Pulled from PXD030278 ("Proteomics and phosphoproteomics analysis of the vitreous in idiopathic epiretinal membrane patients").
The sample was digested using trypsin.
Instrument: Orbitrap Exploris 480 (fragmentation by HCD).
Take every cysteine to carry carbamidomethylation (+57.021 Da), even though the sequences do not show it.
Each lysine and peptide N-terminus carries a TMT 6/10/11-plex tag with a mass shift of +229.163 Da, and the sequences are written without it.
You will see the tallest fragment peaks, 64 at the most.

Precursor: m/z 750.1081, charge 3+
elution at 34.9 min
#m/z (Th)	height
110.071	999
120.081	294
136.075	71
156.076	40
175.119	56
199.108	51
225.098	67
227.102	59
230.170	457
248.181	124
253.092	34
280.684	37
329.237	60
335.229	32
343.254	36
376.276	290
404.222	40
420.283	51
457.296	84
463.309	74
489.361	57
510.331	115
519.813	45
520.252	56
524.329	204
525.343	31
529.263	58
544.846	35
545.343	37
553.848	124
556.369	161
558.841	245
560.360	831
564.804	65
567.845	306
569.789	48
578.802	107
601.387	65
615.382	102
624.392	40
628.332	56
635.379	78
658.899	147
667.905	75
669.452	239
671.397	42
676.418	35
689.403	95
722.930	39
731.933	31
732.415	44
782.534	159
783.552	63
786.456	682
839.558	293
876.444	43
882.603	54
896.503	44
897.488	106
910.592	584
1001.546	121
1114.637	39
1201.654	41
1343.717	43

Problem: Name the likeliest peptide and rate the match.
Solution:
#1 VQVLLGAHSLSQPEPSK	very strong

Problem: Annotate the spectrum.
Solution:
- 110.071: imm(H)
- 560.360: y3
- 786.456: y5
- 910.592: b7
- 230.170: whole tag
- 567.845: b9(2+)
- 839.558: b6
- 376.276: y1
- 558.841: b9-18(2+)
- 669.452: b4
- 524.329: b8(2+)
- 556.369: b3
- 782.534: b5
- 658.899: b11-18(2+)
- 1001.546: y7
- 897.488: y6-17
- 615.382: b10-18(2+)
- 689.403: y4
- 457.296: b2
- 667.905: b11(2+)
- 463.309: y2
- 225.098: internal-HS
- 329.237: b1
- 227.102: internal-PE
- 882.603: a7
- 199.108: internal-PE-28
- 671.397: y4-18
- 1201.654: y9
- 624.392: b10(2+)
- 722.930: b12-18(2+)
- 1114.637: y8
- 280.684: y3(2+)
- 731.933: b12(2+)